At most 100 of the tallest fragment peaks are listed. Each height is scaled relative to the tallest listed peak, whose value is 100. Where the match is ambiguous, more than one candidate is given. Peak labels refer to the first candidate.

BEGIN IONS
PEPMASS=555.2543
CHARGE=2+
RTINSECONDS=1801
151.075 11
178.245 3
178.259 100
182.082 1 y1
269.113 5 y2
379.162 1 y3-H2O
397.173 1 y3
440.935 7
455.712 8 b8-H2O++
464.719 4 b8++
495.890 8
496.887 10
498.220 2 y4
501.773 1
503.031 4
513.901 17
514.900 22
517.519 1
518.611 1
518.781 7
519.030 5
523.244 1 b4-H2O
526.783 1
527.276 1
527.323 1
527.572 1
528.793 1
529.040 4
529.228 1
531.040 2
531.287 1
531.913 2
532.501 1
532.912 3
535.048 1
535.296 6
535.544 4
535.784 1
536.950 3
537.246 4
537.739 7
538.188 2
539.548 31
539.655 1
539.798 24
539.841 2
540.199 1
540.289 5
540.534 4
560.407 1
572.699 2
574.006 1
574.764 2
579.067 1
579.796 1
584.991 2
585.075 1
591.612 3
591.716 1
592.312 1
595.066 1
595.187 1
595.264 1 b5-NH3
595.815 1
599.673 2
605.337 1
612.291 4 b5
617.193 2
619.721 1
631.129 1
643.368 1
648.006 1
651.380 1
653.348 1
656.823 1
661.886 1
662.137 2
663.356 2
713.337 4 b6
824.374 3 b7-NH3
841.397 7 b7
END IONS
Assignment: QHQFATQSY, 0.90
Calculated mass: 1108.4938 Da
Explained intensity: 11%
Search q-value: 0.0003
Organism: Homo sapiens
Measured neutral mass: 1108.494 Da

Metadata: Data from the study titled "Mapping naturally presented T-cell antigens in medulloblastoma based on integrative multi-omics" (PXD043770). This sample is of Homo sapiens origin. Recorded for this sample: material: brain tumor tissue; clinical group: medulloblastoma; extract: HLA class I immunoprecipitation (W6/32). The peptides were analyzed without enzymatic digestion. Instrument: Orbitrap Fusion Lumos; fragmentation: CID.